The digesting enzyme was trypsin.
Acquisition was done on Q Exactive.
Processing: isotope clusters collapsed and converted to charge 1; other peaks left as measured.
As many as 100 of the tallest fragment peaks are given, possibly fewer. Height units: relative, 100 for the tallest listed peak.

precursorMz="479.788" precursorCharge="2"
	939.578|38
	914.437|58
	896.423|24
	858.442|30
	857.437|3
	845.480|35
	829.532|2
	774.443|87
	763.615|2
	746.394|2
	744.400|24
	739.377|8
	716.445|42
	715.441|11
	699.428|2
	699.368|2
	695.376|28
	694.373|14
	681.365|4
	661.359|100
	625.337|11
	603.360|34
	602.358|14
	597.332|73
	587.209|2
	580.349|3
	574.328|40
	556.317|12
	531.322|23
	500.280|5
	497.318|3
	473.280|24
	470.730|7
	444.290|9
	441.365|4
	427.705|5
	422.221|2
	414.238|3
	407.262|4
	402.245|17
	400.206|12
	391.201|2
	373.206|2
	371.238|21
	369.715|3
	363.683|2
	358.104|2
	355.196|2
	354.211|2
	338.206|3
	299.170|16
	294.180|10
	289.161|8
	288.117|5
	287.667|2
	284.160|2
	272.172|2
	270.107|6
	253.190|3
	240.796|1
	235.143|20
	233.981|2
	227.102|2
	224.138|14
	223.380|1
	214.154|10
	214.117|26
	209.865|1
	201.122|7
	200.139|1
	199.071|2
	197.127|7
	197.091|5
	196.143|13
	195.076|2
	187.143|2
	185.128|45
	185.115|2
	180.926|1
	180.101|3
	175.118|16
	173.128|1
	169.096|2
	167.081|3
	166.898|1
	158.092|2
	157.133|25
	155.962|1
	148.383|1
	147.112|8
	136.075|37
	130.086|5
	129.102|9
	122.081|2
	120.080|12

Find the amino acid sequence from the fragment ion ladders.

The precursor m/z of 479.788 at charge 2+ translates to a neutral mass of 957.561 Da.

The y ladder begins at 19.018 (water plus a proton) and is read from the C-terminus:
y1 175.118: +156.100 = R
y? 289.161: +114.043 = a mass that would fit N, or G + G
y? 402.245: +113.084 = L/I
y? 473.280: +71.035 = A
y? 574.328: +101.048 = T
y? 661.359: +87.031 = S
y? 774.443: +113.084 = L/I
y? 845.480: +71.037 = A
Delta (MH+ - last y): 113.09 = L/I

From these steps alone: LALSTAL[114.043 Da]R. Leu and Ile weigh the same, so both are written L.

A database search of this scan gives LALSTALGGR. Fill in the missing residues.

GG weighs 114.043, for the gap of 114.043.
Whole peptide: calculated 957.561 Da, measured 957.561.

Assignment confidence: 0.99
Fragment assignments: 157.133 [a2]; 158.092 [y1-NH3]; 175.118 [y1]; 185.128 [b2]; 287.667 [y6(2+)]; 289.161 [y3]; 299.170 [int(ALGG)]; 373.206 [int(ALST)]; 402.245 [y4]; 414.238 [y9-H2O(2+)]; 473.280 [y5]; 556.317 [y6-H2O]; 574.328 [y6]; 661.359 [y7]; 774.443 [y8]; 845.480 [y9]